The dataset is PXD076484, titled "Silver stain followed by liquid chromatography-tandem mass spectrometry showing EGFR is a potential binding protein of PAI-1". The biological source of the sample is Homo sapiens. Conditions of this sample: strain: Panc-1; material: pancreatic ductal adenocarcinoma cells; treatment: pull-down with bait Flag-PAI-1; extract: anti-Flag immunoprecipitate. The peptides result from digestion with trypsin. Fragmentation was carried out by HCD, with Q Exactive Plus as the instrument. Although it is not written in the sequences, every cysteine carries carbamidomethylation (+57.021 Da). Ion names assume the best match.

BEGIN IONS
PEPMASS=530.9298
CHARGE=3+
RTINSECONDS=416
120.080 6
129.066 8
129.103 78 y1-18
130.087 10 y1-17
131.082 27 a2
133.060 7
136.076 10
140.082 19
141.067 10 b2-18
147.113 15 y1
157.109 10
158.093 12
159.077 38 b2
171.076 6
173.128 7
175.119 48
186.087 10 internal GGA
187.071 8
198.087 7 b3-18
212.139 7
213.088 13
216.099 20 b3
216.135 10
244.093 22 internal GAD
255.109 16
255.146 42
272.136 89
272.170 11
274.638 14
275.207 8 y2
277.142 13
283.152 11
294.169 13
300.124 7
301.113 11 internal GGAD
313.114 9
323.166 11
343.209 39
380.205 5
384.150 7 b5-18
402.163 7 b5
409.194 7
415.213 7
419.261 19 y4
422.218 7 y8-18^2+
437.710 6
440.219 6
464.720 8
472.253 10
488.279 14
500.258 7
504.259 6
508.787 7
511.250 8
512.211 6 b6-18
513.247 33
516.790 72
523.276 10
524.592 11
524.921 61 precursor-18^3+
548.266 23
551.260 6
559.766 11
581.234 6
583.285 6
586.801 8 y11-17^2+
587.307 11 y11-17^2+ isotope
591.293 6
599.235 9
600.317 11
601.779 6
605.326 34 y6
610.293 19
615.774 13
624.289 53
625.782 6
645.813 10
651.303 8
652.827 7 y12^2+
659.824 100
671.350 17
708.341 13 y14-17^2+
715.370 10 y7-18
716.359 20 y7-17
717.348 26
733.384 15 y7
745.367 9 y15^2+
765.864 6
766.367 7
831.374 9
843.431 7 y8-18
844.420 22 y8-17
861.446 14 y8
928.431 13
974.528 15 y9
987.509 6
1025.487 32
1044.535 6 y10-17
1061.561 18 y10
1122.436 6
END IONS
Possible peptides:
1. TGGADQSLQQGEGSKK 99%
Calculated monoisotopic mass: 1589.7645 Da
Bonds covered: 13 of 15
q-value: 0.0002
Source protein: Signal recognition particle 19 kDa protein (SRP19, P09132)
Residues: 122-137
Species: Homo sapiens
Precursor neutral mass: 1589.768 Da
Order not fixed by the main ion series: G11-E12, G13-S14
Probable second peptide in the scan: RDHRPPCAQEAPR (3+, m/z 530.60): 175.119 -> y1; 272.136 -> b2; 272.170 -> y2; 343.209 -> y3; 409.194 -> b3; 472.253 -> y4; 671.350 -> y6; 831.374 -> y7; 928.431 -> y8; 1025.487 -> y9